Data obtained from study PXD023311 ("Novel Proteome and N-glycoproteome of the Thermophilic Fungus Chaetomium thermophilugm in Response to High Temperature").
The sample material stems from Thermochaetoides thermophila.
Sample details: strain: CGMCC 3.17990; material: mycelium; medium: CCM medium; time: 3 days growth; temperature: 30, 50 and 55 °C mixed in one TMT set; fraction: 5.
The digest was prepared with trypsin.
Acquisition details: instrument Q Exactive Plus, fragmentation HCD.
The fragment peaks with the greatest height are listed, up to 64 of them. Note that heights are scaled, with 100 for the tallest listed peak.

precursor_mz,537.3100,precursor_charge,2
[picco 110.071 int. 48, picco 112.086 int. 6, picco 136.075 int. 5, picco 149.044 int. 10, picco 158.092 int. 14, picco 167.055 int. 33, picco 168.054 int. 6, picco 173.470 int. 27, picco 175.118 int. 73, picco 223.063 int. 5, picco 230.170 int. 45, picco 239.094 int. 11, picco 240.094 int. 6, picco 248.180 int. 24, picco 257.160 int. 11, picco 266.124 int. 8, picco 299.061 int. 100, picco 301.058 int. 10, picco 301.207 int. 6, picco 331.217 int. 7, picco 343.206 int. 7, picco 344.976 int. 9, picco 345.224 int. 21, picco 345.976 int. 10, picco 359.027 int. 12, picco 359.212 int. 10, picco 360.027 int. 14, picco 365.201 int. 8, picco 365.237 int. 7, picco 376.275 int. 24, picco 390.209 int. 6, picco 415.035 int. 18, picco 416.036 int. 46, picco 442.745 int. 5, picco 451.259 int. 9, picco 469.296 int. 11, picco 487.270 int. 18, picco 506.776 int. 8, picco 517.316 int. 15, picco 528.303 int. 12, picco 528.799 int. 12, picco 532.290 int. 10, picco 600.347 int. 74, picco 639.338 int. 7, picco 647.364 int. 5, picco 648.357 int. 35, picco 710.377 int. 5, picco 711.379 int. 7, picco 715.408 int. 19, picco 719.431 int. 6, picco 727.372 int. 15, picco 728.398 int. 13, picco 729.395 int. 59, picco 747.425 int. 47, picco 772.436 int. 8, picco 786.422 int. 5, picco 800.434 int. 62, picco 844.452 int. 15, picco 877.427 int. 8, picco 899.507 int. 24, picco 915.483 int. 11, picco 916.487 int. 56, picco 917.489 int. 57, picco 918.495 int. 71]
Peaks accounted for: 175.118 = y1 +R, 345.224 = y3 +AV, 715.408 = y6 +QLE, 359.212 = b1 +[+229.1629]-E, 487.270 = b2 +Q, 729.395 = b4 +LE, 800.434 = b5 +A, 899.507 = b6 +V, 158.092 = y1-NH3, 257.160 = y2-NH3, 711.379 = b4-H2O, 331.217 = a1, 772.436 = a5, 528.303 = prec-H2O^2, 528.799 = prec-NH3^2, 112.086 = immonium R-NH3, 230.170 = whole tag
Peptide: [+229.1629]-EQLEAVR 98%
Mods: a TMT 6/10/11-plex tag on the N-terminus
Elemental formula: C43[13C]4H81N12[15N]O15
Explained intensity: 30%
Bond coverage: 5 of 6
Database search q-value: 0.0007
Protein match: Putative vacuolar protein sorting-associated protein (CTHT_0023300, G0S4R9)
Position in protein: 534-540
Taxon: Chaetomium thermophilum
Residues whose order the peaks leave open: L3-E4